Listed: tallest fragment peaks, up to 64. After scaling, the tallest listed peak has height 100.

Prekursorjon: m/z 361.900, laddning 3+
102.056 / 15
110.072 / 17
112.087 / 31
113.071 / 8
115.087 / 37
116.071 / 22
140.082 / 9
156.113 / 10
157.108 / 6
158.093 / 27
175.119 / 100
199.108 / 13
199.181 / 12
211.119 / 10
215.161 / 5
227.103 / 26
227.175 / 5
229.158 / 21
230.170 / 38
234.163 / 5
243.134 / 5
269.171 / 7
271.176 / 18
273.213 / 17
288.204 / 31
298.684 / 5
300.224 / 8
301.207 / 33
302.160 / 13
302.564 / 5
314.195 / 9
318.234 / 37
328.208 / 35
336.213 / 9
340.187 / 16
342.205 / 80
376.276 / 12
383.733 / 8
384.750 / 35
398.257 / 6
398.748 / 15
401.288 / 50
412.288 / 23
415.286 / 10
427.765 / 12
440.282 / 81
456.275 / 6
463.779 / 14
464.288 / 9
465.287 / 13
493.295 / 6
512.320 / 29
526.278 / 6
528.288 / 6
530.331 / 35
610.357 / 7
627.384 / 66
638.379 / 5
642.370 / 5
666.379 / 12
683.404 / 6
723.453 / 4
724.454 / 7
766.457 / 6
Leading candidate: (tmt)-ARPELLR, probability 99%
Mods: a TMT 6/10/11-plex tag on the N-terminus | Elemental formula: C45[13C]4H87N14[15N]O12 | Bond coverage: 6 of 6 | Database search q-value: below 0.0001 | Protein match: Ryanodine receptor 1 (Ryr1, E9PZQ0) | Location: 3350-3356 | Taxon: Mus musculus
Interpreted peaks:
- immonium E, 102.056
- immonium R-NH3, 112.087
- y1-H2O, 157.108
- y1-NH3, 158.093
- y1, 175.119
- int(PE-CO), 199.108
- int(LL-CO), 199.181
- int(PE), 227.103
- int(LL), 227.175
- b2^2, 229.158
- tag ion, 230.170
- int(EL), 243.134
- b3-NH3^2, 269.171
- y2-NH3, 271.176
- a1, 273.213
- y2, 288.204
- b1, 301.207
- y5^2, 314.195
- int(PEL), 340.187
- b4^2, 342.205
- y6-NH3^2, 383.733
- b5^2, 398.748
- y3, 401.288
- b2-NH3, 440.282
- y4-H2O, 512.320
- y4, 530.331
- y5-NH3, 610.357
- y5, 627.384
- b4-NH3, 666.379
- b4, 683.404
- y6-NH3, 766.457

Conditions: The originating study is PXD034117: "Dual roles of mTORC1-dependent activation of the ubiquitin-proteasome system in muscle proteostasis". The sample was sourced from Mus musculus. Experimental condition: material: skeletal muscle. Digestion enzyme: trypsin. The instrument was Q Exactive HF.